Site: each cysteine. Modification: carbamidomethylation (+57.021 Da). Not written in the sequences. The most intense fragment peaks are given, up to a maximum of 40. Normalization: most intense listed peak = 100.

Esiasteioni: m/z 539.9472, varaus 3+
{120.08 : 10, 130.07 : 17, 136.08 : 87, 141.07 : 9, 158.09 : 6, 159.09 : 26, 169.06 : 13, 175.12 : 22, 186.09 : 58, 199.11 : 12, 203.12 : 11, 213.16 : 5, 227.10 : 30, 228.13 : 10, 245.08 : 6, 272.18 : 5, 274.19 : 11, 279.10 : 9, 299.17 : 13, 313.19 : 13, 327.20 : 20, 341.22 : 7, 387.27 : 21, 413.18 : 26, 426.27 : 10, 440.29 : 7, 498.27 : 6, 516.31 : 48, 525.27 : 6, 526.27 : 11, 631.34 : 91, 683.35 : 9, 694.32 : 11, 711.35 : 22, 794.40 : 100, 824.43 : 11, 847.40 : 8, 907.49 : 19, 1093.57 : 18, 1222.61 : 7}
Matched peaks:
* 136.08 = Y immonium
* 158.09 = a2
* 159.09 = W immonium
* 169.06 = b2-NH3
* 175.12 = y1
* 186.09 = b2
* 199.11 = internal-PE-CO
* 213.16 = internal-LV
* 227.10 = internal-PE
* 228.13 = internal-NL
* 245.08 = internal-DE
* 274.19 = y2
* 279.10 = internal-YD
* 299.17 = b3
* 387.27 = y3
* 413.18 = internal-PEW
* 516.31 = y4
* 525.27 = b5
* 526.27 = internal-LPEW
* 631.34 = y5
* 683.35 = a6
* 694.32 = b6-NH3
* 711.35 = b6
* 794.40 = y6
* 824.43 = b7
* 907.49 = y7
* 1093.57 = y8
* 1222.61 = y9
Potential peptides: {"ANLPEWLYDELVR": "99%"}
PTMs: none; Molecular formula: C75H112N18O22; Calculated mass: 1616.8199 Da; Precursor mass error: -0.1 ppm; Matched intensity: 85%; Cleavages seen: 11 of 12; Source protein: RsmB/NOP family class I SAM-dependent RNA methyltransferase (sun1, Q0K7A5); Taxon: Cupriavidus necator; Stretches of unproven order: A1-N2

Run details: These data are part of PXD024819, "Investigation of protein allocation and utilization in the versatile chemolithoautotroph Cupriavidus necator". Taxonomy: Cupriavidus necator H16. Recorded for this sample: strain: H16 (DSM 428); genome: GCA_000009285.2; material: whole cells; setting: chemostat steady state; medium: minimal medium, ammonium limitation (fructose carbon source); dilution rate: 0.20 per hour. Protease for the digest: trypsin. For these measurements the instrument was Q Exactive HF and fragmentation was done by HCD.